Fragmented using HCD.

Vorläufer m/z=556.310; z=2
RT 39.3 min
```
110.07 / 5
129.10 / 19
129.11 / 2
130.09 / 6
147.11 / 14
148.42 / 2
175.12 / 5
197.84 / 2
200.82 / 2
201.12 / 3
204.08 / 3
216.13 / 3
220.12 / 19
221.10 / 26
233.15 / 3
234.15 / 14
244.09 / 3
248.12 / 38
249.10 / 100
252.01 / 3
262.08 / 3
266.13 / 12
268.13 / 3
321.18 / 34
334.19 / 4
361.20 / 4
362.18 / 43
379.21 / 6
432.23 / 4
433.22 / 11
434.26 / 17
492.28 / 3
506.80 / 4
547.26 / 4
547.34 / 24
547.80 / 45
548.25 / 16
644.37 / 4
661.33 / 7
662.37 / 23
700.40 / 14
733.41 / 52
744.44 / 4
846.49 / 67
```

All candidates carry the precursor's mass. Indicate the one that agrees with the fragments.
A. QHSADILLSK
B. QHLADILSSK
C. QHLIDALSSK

Best fit: B

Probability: 0.99
Peaks accounted for: 249.10 b_2-NH3, 846.49 y_8, 733.41 y_7, 547.80 precursor-NH3++, 362.18 b_3-NH3, 248.12 b_2-H2O, 321.18 y_3, 547.34 y_5, 662.37 y_6, 129.10 y_1-H2O, 434.26 y_4, 548.25 b_5-NH3, 147.11 y_1, 234.15 y_2, 266.13 b_2, 433.22 b_4-NH3, 661.33 b_6-NH3, 130.09 y_1-NH3, 379.21 b_3, 110.07 Imm-H, 432.23 b_4-H2O, 361.20 b_3-H2O, 644.37 y_6-H2O, 547.26 b_5-H2O, 492.28 y_9++, 216.13 y_2-H2O, 201.12 int. LS